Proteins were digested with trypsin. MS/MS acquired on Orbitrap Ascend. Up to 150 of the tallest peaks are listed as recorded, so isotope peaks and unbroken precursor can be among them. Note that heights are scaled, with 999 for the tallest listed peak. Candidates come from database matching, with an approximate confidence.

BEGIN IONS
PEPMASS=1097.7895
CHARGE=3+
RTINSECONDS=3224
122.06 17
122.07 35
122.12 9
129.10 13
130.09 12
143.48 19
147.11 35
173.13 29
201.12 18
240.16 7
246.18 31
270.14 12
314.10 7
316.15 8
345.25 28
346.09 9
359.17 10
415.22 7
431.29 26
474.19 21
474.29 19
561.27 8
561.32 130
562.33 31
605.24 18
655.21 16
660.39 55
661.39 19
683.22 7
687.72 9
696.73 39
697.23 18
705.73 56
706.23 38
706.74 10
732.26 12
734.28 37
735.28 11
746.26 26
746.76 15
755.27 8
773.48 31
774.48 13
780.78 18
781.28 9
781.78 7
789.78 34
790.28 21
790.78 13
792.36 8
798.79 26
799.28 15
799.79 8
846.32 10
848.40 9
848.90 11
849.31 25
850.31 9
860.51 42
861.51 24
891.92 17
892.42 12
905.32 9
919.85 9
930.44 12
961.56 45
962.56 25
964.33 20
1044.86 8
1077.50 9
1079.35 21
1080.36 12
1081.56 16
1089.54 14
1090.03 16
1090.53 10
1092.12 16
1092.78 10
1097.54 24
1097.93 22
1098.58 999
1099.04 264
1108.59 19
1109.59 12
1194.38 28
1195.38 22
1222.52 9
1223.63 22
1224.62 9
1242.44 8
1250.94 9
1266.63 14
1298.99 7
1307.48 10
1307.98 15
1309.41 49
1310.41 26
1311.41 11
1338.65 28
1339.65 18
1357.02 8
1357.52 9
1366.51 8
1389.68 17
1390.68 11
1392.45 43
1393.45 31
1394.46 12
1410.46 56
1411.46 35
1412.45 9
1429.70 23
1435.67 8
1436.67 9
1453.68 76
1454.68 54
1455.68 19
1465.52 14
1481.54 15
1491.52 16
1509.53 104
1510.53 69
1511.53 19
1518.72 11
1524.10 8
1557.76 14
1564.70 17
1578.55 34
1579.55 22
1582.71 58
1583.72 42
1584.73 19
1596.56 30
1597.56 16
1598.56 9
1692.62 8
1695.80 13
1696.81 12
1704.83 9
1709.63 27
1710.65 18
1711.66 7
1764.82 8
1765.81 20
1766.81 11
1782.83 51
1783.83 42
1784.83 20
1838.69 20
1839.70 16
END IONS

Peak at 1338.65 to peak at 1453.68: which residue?
Peak-to-peak difference 115.03; matches aspartate (D), residue mass 115.03.

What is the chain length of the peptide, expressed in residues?
29 residues long.

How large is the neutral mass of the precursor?
Result 3290.347 Da; calc: (m/z − 1.00728) × 3.

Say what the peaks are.
ion	m/z
y1-H2O	129.10
y1-NH3	130.09
y1	147.11
y3^2	173.13
internal-TV	201.12
y2	246.18
internal-DTV	316.15
y3	345.25
internal-DDD	346.09
b3	359.17
internal-VSEV	415.22
b4	474.19
y4	474.29
y5	561.32
y5 iso1	562.33
b5	605.24
b11^2	655.21
y6	660.39
y6 iso1	661.39
b12-H2O^2	696.73
b12-H2O^2 iso1	697.23
b12^2	705.73
b12^2 iso1	706.23
b12^2 iso2	706.74
b6	734.28
b6 iso1	735.28
b13-H2O^2	746.26
b13-H2O^2 iso1	746.76
b13^2	755.27
y7	773.48
y7 iso1	774.48
b14-H2O^2	789.78
b14-H2O^2 iso1	790.28
b14-H2O^2 iso2	790.78
b14^2	798.79
b14^2 iso1	799.28
b14^2 iso2	799.79
b15-H2O^2	846.32
y15^2	848.40
y15^2 iso1	848.90
b7	849.31
b7 iso1	850.31
y8	860.51
y8 iso1	861.51
y16^2	891.92
y16^2 iso1	892.42
b16^2	919.85
y9	961.56
y9 iso1	962.56
b8	964.33
b9	1079.35
b9 iso1	1080.36
precursor-NH3^3	1092.12
y10	1108.59
y10 iso1	1109.59
b10	1194.38
b10 iso1	1195.38
b22-H2O^2	1250.94
b23-H2O^2	1307.48
b23-H2O^2 iso1	1307.98
b11	1309.41
b11 iso1	1310.41
b11 iso2	1311.41
y12	1338.65
y12 iso1	1339.65
b24-H2O^2	1357.02
b24-H2O^2 iso1	1357.52
y13-CH4SO	1389.68
y13-CH4SO iso1	1390.68
b12-H2O	1392.45
b12-H2O iso1	1393.45
b12-H2O iso2	1394.46
b12	1410.46
b12 iso1	1411.46
b12 iso2	1412.45
y13-H2O	1435.67
y13-H2O iso1	1436.67
y13	1453.68
y13 iso1	1454.68
y13 iso2	1455.68
a13	1481.54
b13-H2O	1491.52
b13	1509.53
b13 iso1	1510.53
b13 iso2	1511.53
y14-CH4SO	1518.72
y14-H2O	1564.70
b14-H2O	1578.55
b14-H2O iso1	1579.55
y14	1582.71
y14 iso1	1583.72
y14 iso2	1584.73
b14	1596.56
b14 iso1	1597.56
b14 iso2	1598.56
b15-NH3	1692.62
y15	1695.80
y15 iso1	1696.81
b15	1709.63
b15 iso1	1710.65
b15 iso2	1711.66
y16-H2O	1764.82
y16-NH3	1765.81
y16-NH3 iso1	1766.81
y16	1782.83
y16 iso1	1783.83
y16 iso2	1784.83
b16	1838.69
b16 iso1	1839.70

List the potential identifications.
1. RSDDMEDDDDDTVSLEDDDM(ox)TSLVSEVVK (0.99)

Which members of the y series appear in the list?
y1, y2, y3, y4, y5, y6, y7, y8, y9, y10, y12, y13, y14, y15 and y16.

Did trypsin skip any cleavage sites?
The number of missed sites is 1: after R1.

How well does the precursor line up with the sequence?
Error +0.5 ppm vs. calculated m/z 1097.7889.

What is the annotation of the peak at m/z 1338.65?
m/z 1338.65: y12, the last 12 residues (DDMTSLVSEVVK), charge 1+.